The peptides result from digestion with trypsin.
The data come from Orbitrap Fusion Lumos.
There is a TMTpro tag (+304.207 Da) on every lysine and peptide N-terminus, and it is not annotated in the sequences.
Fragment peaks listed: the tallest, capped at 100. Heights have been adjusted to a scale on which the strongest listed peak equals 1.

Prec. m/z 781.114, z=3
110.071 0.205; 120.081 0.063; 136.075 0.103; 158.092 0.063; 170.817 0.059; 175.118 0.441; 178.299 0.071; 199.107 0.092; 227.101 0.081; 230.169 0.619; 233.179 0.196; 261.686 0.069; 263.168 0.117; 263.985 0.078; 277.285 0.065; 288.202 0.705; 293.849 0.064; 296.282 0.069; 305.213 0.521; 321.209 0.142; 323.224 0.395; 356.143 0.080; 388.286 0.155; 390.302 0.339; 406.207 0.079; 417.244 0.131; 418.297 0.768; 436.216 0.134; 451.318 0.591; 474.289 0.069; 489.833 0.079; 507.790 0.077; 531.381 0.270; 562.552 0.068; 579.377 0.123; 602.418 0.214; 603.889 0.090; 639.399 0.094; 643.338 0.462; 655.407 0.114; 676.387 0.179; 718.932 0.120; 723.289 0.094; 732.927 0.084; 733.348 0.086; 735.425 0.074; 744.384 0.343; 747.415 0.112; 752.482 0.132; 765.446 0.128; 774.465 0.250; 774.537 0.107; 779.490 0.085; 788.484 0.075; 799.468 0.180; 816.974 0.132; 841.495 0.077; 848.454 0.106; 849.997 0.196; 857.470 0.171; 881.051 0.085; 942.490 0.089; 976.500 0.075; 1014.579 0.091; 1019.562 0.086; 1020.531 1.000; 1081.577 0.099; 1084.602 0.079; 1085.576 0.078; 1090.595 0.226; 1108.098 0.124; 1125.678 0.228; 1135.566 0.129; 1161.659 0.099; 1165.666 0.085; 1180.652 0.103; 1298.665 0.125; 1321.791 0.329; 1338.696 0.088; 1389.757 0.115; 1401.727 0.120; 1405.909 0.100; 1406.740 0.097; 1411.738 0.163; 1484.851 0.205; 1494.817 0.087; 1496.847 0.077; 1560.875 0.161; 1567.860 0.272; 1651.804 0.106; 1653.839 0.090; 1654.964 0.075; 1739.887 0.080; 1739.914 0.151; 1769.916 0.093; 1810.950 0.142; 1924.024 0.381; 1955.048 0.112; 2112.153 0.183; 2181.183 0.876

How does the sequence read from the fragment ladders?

The precursor sits at m/z 781.114 with charge 3+, so the neutral mass is 2340.320 Da.

y series, read from the C-terminus, beginning at water plus a proton (19.018):
y1 175.118: +156.100 = R
y2 288.202: +113.084 = L/I
y3 417.244: +129.042 = E
y5 643.338: +226.094 = a gap that could be E + P
y6 744.384: +101.046 = T
y7 857.470: +113.086 = L/I
y8 1020.531: +163.061 = Y
y9 1135.566: +115.035 = a gap consistent with D
y10 1567.860: +432.294 = K(+304.21)
y12 1739.914: +172.054 = a gap that could be D + G
y13 1810.950: +71.036 = A
y14 1924.024: +113.074 = L/I
Spacing between the final y ion and MH+: 417.30 = L/I with the terminal +304.21

b series, reading in from the N-terminus, initial value a proton (1.007):
b1 418.297: +417.290 = L/I with the terminal +304.21
b2 531.381: +113.084 = L/I
b3 602.418: +71.037 = A
b5 774.465: +172.047 = a gap that could be D + G
b7 1321.791: +547.326 = a gap that could be D + K(+304.21)
b8 1484.851: +163.060 = Y

Putting the steps together: LLA(172.047 Da)K(115.035 Da)YLT(226.094 Da)ELR. This is not a full sequence. Leu and Ile weigh the same, so both are written L.

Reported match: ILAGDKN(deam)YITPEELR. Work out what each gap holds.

172.047 Da is GD, whose residues add up to 172.048.
115.035 Da is N(deam), whose residues add up to 115.027.
226.094 Da is PE, whose residues add up to 226.095.
Calculated mass 2340.319 Da; observed 2340.320 Da.

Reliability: 0.99
Assignments:
136.075: Imm-Y
158.092: y1-NH3
175.118: y1
199.107: TP internal
227.101: PE internal
288.202: y2
305.213: cleaved tag
356.143: PEE internal
390.302: a1
417.244: y3
418.297: b1
531.381: b2
602.418: b3
603.889: b6^2+
643.338: y5
744.384: y6
774.465: b5
799.468: b9^2+
849.997: b10^2+
857.470: y7
1020.531: y8
1135.566: y9
1321.791: b7
1484.851: b8
1567.860: y10
1739.914: y12
1810.950: y13
1924.024: y14